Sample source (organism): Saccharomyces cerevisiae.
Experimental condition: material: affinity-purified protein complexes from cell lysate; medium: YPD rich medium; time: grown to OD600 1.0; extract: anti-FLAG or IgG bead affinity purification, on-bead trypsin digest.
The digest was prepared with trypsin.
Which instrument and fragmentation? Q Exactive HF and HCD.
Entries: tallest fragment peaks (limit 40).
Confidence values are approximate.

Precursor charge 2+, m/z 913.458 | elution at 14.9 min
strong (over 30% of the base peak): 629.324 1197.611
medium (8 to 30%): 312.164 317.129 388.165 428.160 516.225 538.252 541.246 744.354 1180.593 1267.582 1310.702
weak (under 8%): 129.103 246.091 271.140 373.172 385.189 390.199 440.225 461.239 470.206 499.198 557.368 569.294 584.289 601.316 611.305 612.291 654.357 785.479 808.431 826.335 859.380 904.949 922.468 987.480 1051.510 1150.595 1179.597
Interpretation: GGMAAQIPIKDDPAANEK
Probability: 99%
Chemical formula: C77H128N22O27S | Monoisotopic mass: 1824.9040 Da | Bond coverage: 10 of 17 | From protein: Malate synthase 1 (MLS1, P30952) | Location: 339-356 | Order not shown by the fragments: G1-M3, I7-I9, P13-A14, N16-K18
Assignments:
129.103 y1-H2O
246.091 b3
271.140 int. AAQ
317.129 b4
373.172 y3-NH3
388.165 b5
390.199 y3
461.239 y4
499.198 b6-NH3
516.225 b6
569.294 int. PIKDD
611.305 b7-H2O
629.324 y6
744.354 y7
859.380 y8
904.949 precursor-NH3^2
987.480 y9
1180.593 y11-NH3
1310.702 y12